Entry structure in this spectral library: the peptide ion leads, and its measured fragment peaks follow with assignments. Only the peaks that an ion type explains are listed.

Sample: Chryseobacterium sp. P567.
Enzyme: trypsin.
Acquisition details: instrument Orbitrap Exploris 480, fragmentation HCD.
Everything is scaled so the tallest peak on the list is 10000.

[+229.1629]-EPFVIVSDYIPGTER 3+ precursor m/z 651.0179
120.081,511 Imm-F
136.076,3445 Imm-Y
155.081,547 int. PG
175.119,1582 y1
183.149,231 int. IP-CO
185.165,656 int. VI-CO
187.108,188 int. VS
211.144,189 int. IP
213.160,442 int. VI
230.170,876 whole tag
256.129,251 int. PGT
280.145,944 y5(2+)
284.124,369 int. VSD-H2O
302.135,351 int. VSD
331.219,207 a1
344.196,191 int. PFV
359.213,1702 b1
366.130,492 int. SDY
385.171,348 int. PGTE
456.266,489 b2
462.231,644 y4
541.272,193 y5-H2O
542.257,1385 y5-NH3
559.283,8481 y5
575.339,504 a3
603.334,3767 b3
672.367,1436 y6
674.407,1647 a4
702.402,10000 b4
787.492,356 a5
815.485,5684 b5
835.430,2546 y7
914.553,588 b6
950.457,1306 y8
1019.479,210 y9-H2O
1037.489,3345 y9
1116.613,1777 b8
1136.557,1072 y10
1279.678,280 b9
Confidence: secure

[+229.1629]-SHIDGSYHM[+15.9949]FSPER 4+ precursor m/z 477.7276
110.071,10000 Imm-H
120.081,487 Imm-F
136.076,2175 Imm-Y
158.092,222 y1-NH3
175.119,1731 y1
227.102,230 int. PE
227.634,953 b2(2+)
230.170,784 whole tag
260.088,288 int. DGS
284.176,273 b3(2+)
317.202,1191 b1
341.690,948 b4(2+)
370.200,854 b5(2+)
376.188,718 b8(3+)
383.206,359 y3-H2O
384.187,826 y3-NH3
401.214,1633 y3
404.711,2081 b6-H2O(2+)
413.717,1318 b6(2+)
426.266,1072 a2
428.209,789 y7-CH4SO(2+)
436.251,435 b2-H2O
454.261,4944 b2
460.208,328 y7(2+)
471.220,232 y4-NH3
486.242,487 b7-H2O(2+)
488.246,1605 y4
495.249,341 b7(2+)
563.777,211 b8(2+)
567.344,272 b3
635.315,2352 y5
682.371,301 b4
718.351,2761 y6-CH4SO
782.346,349 y6
808.412,623 b6-H2O
826.425,784 b6
855.405,532 y7-CH4SO
989.487,549 b7
Confidence: secure

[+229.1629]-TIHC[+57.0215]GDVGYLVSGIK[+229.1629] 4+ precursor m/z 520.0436
110.071,525 Imm-H
117.066,131 int. SG-CO
133.043,171 Imm-C(cam)
136.076,1943 Imm-Y
145.061,197 int. SG
159.113,145 int. VS-CO
187.108,194 int. VS
230.170,787 whole tag
245.183,268 y2(2+)
291.184,188 b3(2+)
331.219,144 b1
333.086,224 int. C[+57.0215]GD
371.200,507 b4(2+)
376.276,5806 y1
399.711,384 b5(2+)
444.302,480 b2
448.221,115 b6-H2O(2+)
457.224,4819 b6(2+)
489.360,1708 y2
506.758,1959 b7(2+)
526.264,175 b8-H2O(2+)
535.269,10000 b8(2+)
546.382,2240 y3
553.366,120 a3
581.361,1165 b3
615.405,271 y4-H2O
616.801,2264 b9(2+)
633.413,4194 y4
673.343,455 b10(2+)
732.483,452 y5
741.391,122 b4
913.440,389 b6
1012.507,117 b7
1069.530,503 b8
1232.589,223 b9
Confidence: secure

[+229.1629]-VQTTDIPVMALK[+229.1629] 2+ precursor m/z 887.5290
230.170,1125 whole tag
301.244,203 a1
329.238,352 b1
376.275,679 y1
457.296,188 b2
489.359,190 y2
558.345,374 b3
560.397,150 y3
659.392,260 b4
691.438,123 y4
756.407,231 b5-H2O
757.391,192 b5-NH3
774.418,10000 b5
1000.640,208 y7
1216.717,101 y9
Confidence: secure